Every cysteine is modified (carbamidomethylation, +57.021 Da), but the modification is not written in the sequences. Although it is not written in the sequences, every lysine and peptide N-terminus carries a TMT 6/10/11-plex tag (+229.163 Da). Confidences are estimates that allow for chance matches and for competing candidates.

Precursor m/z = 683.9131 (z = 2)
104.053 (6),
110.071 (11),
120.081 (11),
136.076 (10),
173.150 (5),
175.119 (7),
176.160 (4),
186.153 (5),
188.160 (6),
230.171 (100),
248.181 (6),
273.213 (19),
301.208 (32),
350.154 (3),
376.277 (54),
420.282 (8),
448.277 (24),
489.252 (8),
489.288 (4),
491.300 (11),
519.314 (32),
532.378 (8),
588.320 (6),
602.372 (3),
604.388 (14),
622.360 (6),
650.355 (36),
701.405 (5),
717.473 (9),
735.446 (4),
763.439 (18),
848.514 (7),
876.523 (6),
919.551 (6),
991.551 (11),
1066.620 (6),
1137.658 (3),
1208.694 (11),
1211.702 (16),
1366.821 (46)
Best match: AFAMIIDK [99%]
Modifications: only the fixed ones | Chemical formula: C58[13C]8H109N11[15N]2O15S | Calculated monoisotopic mass: 1365.8096 Da | Mass error: +1.5 ppm | Measured neutral mass: 1365.812 Da
Fragment ions:
immonium M 104.053
immonium F 120.081
intact tag 230.171
a1 273.213
b1 301.208
int. FAM 350.154
y1 376.277
a2 420.282
b2 448.277
y2 491.300
b3 519.314
y3 604.388
a4 622.360
b4 650.355
y4 717.473
a5 735.446
b5 763.439
y5 848.514
b6 876.523
y6 919.551
b7 991.551
y7 1066.620
precursor 1366.821

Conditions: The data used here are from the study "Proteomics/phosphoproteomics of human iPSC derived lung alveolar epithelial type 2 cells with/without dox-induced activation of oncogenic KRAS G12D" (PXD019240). Sample species: Homo sapiens. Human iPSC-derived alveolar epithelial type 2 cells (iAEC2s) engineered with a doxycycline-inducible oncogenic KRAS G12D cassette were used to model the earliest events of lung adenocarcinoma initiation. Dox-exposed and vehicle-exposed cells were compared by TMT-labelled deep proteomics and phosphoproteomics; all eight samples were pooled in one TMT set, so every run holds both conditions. The sample: strain: iPSC line with NKX2-1 GFP and SFTPC tdTomato reporters; material: iPSC-derived alveolar epithelial type 2 cells; genotype: doxycycline-inducible KRAS G12D in AAVS1; extract: whole proteome; tmt mix: doxycycline vs vehicle. The protease here was trypsin. Instrument of acquisition: Q Exactive HF-X. These are deconvoluted peaks, so an ion of higher charge, the precursor included, can appear at its 1+ m/z.